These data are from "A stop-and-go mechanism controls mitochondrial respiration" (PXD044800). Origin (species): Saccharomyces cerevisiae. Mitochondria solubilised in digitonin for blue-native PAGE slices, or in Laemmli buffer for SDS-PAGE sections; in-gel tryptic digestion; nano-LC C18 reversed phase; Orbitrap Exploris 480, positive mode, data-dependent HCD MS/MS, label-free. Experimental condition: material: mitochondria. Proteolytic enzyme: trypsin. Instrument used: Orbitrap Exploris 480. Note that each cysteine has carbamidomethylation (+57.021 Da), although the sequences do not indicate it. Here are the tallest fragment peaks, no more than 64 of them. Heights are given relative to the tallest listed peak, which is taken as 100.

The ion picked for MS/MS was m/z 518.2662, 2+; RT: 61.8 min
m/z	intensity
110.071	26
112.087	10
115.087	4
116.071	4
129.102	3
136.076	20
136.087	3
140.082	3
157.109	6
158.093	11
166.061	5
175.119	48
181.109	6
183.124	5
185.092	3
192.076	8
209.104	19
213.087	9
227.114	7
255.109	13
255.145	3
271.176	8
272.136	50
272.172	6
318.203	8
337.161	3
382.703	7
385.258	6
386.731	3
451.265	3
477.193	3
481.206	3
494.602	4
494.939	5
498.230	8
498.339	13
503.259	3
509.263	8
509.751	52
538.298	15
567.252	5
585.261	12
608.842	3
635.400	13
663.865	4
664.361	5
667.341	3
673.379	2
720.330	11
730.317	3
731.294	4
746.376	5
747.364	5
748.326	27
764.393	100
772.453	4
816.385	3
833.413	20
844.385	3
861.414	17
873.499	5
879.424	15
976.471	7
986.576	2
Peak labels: y_1 = 175.119; y_3 = 451.265; y_4 = 538.298; y_5 = 667.341; y_6 = 764.393; y_6^2 = 382.703; y_7 = 879.424; b_2 = 272.136; b_4 = 498.230; b_5 = 585.261; b_6 = 748.326; b_7 = 861.414; y_1-H2O = 157.109; y_1-NH3 = 158.093; y_2-NH3 = 271.176; y_6-H2O = 746.376; y_6-NH3 = 747.364; b_2-NH3 = 255.109; b_4-NH3 = 481.206; b_5-H2O = 567.252; b_6-H2O = 730.317; b_6-NH3 = 731.294; b_7-NH3 = 844.385; a_6 = 720.330; a_7 = 833.413; p-H2O^2 = 509.263; p-NH3^2 = 509.751; int(DP-CO) = 185.092; int(DP) = 213.087; imm R-NH3 = 112.087; imm Y = 136.076
Sequence: RDPESYLR [0.99]
Molecular formula: C44H70N14O15 | Precursor mass error: +3.2 ppm | Explained intensity: 72% | Cleavages seen: 7 of 7 | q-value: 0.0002 | Organism: Saccharomyces cerevisiae | Measured neutral mass: 1034.518 Da
Apparently also in the isolation window: AHQTELTHHLLPR (3+), giving b_2 = 209.104; y_2 = 272.172; b_3 = 337.161; y_3 = 385.258; y_4 = 498.339; y_5 = 635.400; y_6 = 772.453; y_7 = 873.499